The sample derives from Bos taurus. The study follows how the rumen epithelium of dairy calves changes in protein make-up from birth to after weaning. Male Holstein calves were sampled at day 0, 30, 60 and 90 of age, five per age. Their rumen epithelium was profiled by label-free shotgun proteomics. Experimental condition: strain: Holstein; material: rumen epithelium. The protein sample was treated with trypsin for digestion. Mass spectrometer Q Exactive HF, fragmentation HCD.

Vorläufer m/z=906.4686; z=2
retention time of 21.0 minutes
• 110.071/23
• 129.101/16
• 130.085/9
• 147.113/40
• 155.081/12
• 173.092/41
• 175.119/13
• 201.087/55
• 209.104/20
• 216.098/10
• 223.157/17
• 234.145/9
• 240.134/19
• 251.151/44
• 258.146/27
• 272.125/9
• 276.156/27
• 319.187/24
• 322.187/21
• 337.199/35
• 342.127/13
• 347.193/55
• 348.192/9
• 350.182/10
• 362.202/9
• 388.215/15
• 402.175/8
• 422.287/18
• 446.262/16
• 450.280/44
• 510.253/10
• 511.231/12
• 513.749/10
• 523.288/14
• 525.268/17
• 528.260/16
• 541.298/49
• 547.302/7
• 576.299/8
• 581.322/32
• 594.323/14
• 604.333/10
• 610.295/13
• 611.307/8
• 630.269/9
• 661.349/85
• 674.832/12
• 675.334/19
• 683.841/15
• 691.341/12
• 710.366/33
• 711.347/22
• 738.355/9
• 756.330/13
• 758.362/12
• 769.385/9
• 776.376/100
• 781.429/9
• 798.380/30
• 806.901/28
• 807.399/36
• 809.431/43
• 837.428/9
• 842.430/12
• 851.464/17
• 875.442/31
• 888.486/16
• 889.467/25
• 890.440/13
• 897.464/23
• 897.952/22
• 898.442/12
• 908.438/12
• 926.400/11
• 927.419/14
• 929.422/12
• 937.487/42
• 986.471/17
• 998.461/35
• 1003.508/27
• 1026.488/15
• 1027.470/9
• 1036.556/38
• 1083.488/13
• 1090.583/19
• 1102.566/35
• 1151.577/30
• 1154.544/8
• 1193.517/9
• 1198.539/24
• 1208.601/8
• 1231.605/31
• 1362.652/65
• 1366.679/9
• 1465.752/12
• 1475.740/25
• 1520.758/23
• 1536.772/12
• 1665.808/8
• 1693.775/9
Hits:
1) KAHLMEVQVN(deam)GGTVAEK (0.99)
Elemental formula: C77H130N22O26S
Calculated mass: 1810.9247 Da
Precursor error: -1.2 ppm
Matched intensity: 69%
Bond coverage: 16 of 16
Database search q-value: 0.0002
Source protein: Large ribosomal subunit protein uL3 (RPL3, P39872)
Taxon: Bos taurus
Precursor neutral mass: 1810.923 Da
Residues the ladder does not order: none
Annotation:
H immonium: 110.071
y1-H2O: 129.101
y1-NH3: 130.085
y1: 147.113
internal-AE-CO: 173.092
internal-AE: 201.087
internal-AH: 209.104
internal-GGT: 216.098
internal-HL: 251.151
y2-H2O: 258.146
internal-VN(deam)G: 272.125
y2: 276.156
b3-H2O: 319.187
internal-AHL: 322.187
b3: 337.199
y3: 347.193
a4: 422.287
y4: 446.262
b4: 450.280
internal-HLME: 511.231
y5: 547.302
b10^2+: 576.299
b5: 581.322
y6: 604.333
y7: 661.349
b13-H2O^2+: 674.832
b13-NH3^2+: 675.334
b13^2+: 683.841
b6: 710.366
y8-H2O: 758.362
y8: 776.376
y15-NH3^2+: 798.380
y15^2+: 806.901
y15^2+ isotope: 807.399
b7: 809.431
y16^2+: 842.430
y9: 875.442
precursor-H2O^2+: 897.464
precursor-NH3^2+: 897.952
b8: 937.487
y10-NH3: 986.471
y10: 1003.508
b9: 1036.556
y11: 1102.566
b10: 1151.577
b11: 1208.601
y12: 1231.605
y13: 1362.652
b13: 1366.679
b14: 1465.752
y14: 1475.740
b15: 1536.772
b16: 1665.808